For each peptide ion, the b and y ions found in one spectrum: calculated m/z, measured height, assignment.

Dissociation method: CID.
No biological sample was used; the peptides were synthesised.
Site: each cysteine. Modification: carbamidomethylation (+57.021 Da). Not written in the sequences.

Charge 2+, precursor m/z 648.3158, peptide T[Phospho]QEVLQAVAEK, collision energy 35
MZ=259.15; rel=30; id=y5(2+)
MZ=276.16; rel=300; id=y2
MZ=310.08; rel=160; id=b2
MZ=323.18; rel=80; id=y6(2+)
MZ=347.19; rel=820; id=y3
MZ=379.72; rel=230; id=y7(2+)
MZ=429.26; rel=110; id=y8(2+)
MZ=439.12; rel=300; id=b3
MZ=446.26; rel=560; id=y4
MZ=493.78; rel=50; id=y9(2+)
MZ=517.30; rel=650; id=y5
MZ=538.19; rel=610; id=b4
MZ=557.81; rel=120; id=y10(2+)
MZ=758.44; rel=1000; id=y7
MZ=779.33; rel=190; id=b6
MZ=850.37; rel=130; id=b7
MZ=857.51; rel=780; id=y8
MZ=949.44; rel=270; id=b8
MZ=986.55; rel=580; id=y9
MZ=1020.48; rel=150; id=b9
MZ=1114.61; rel=30; id=y10
MZ=1149.52; rel=260; id=b10

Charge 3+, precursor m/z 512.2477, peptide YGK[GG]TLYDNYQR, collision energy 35
MZ=175.12; rel=160; id=y1
MZ=221.09; rel=90; id=b2
MZ=233.62; rel=40; id=y3(2+)
MZ=282.64; rel=40; id=b4(2+)
MZ=290.65; rel=80; id=y4(2+)
MZ=303.18; rel=540; id=y2
MZ=339.18; rel=290; id=b5(2+)
MZ=348.16; rel=190; id=y5(2+)
MZ=420.72; rel=880; id=b6(2+)
MZ=429.69; rel=1000; id=y6(2+)
MZ=463.23; rel=210; id=b3
MZ=466.24; rel=740; id=y3
MZ=478.23; rel=520; id=b7(2+)
MZ=486.23; rel=210; id=y7(2+)
MZ=535.25; rel=190; id=b8(2+)
MZ=536.76; rel=160; id=y8(2+)
MZ=564.28; rel=160; id=b4
MZ=580.28; rel=650; id=y4
MZ=616.78; rel=250; id=b9(2+)
MZ=657.83; rel=370; id=y9(2+)
MZ=677.36; rel=900; id=b5
MZ=680.81; rel=140; id=b10(2+)
MZ=686.34; rel=350; id=y10(2+)
MZ=695.31; rel=870; id=y5
MZ=840.43; rel=220; id=b6
MZ=858.37; rel=320; id=y6
MZ=955.45; rel=80; id=b7
MZ=1069.49; rel=20; id=b8

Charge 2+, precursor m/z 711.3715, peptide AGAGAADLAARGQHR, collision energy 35
MZ=257.12; rel=10; id=b4
MZ=312.18; rel=20; id=y2
MZ=328.16; rel=20; id=b5
MZ=398.22; rel=20; id=y7(2+)
MZ=399.20; rel=10; id=b6
MZ=440.24; rel=20; id=y3
MZ=454.76; rel=1000; id=y8(2+)
MZ=497.26; rel=150; id=y4
MZ=512.28; rel=40; id=y9(2+)
MZ=514.23; rel=40; id=b7
MZ=547.79; rel=10; id=y10(2+)
MZ=583.31; rel=20; id=y11(2+)
MZ=611.82; rel=30; id=y12(2+)
MZ=624.32; rel=50; id=b14(2+)
MZ=627.31; rel=20; id=b8
MZ=647.34; rel=60; id=y13(2+)
MZ=653.36; rel=20; id=y5
MZ=675.85; rel=10; id=y14(2+)
MZ=698.35; rel=10; id=b9
MZ=795.43; rel=10; id=y7
MZ=908.52; rel=80; id=y8
MZ=925.48; rel=80; id=b11
MZ=982.51; rel=20; id=b12
MZ=1110.57; rel=80; id=b13
MZ=1247.62; rel=350; id=b14

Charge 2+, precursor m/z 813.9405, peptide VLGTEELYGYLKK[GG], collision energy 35
MZ=261.16; rel=160; id=y1
MZ=270.18; rel=20; id=b3
MZ=371.23; rel=30; id=b4
MZ=389.25; rel=260; id=y2
MZ=500.27; rel=30; id=b5
MZ=502.33; rel=280; id=y3
MZ=564.31; rel=10; id=y8(2+)
MZ=628.83; rel=60; id=y9(2+)
MZ=629.31; rel=80; id=b6
MZ=665.40; rel=240; id=y4
MZ=679.35; rel=80; id=y10(2+)
MZ=707.86; rel=460; id=y11(2+)
MZ=722.42; rel=1000; id=y5
MZ=742.40; rel=130; id=b7
MZ=764.41; rel=160; id=y12(2+)
MZ=885.48; rel=890; id=y6
MZ=905.46; rel=150; id=b8
MZ=962.48; rel=60; id=b9
MZ=998.57; rel=310; id=y7
MZ=1125.55; rel=120; id=b10
MZ=1127.61; rel=250; id=y8
MZ=1238.63; rel=150; id=b11
MZ=1256.65; rel=140; id=y9
MZ=1357.70; rel=30; id=y10
MZ=1366.73; rel=70; id=b12
MZ=1414.72; rel=170; id=y11

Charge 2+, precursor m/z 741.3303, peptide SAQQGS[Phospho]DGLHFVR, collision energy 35
MZ=274.19; rel=230; id=y2
MZ=287.14; rel=80; id=b3
MZ=364.71; rel=40; id=y6(2+)
MZ=415.19; rel=170; id=b4
MZ=421.26; rel=760; id=y3
MZ=422.23; rel=460; id=y7(2+)
MZ=472.22; rel=170; id=b5
MZ=505.73; rel=100; id=y8(2+)
MZ=531.21; rel=90; id=b10(2+)
MZ=534.24; rel=180; id=y9(2+)
MZ=558.31; rel=700; id=y4
MZ=598.27; rel=660; id=y10(2+)
MZ=604.74; rel=1000; id=b11(2+)
MZ=639.21; rel=210; id=b6
MZ=654.27; rel=960; id=b12(2+)
MZ=662.30; rel=300; id=y11(2+)
MZ=671.40; rel=170; id=y5
MZ=697.81; rel=340; id=y12(2+)
MZ=728.42; rel=600; id=y6
MZ=754.24; rel=40; id=b7
MZ=811.26; rel=10; id=b8
MZ=843.45; rel=320; id=y7
MZ=924.35; rel=30; id=b9
MZ=1010.45; rel=80; id=y8
MZ=1061.40; rel=310; id=b10
MZ=1067.47; rel=230; id=y9
MZ=1195.53; rel=50; id=y10
MZ=1208.47; rel=120; id=b11
MZ=1307.54; rel=230; id=b12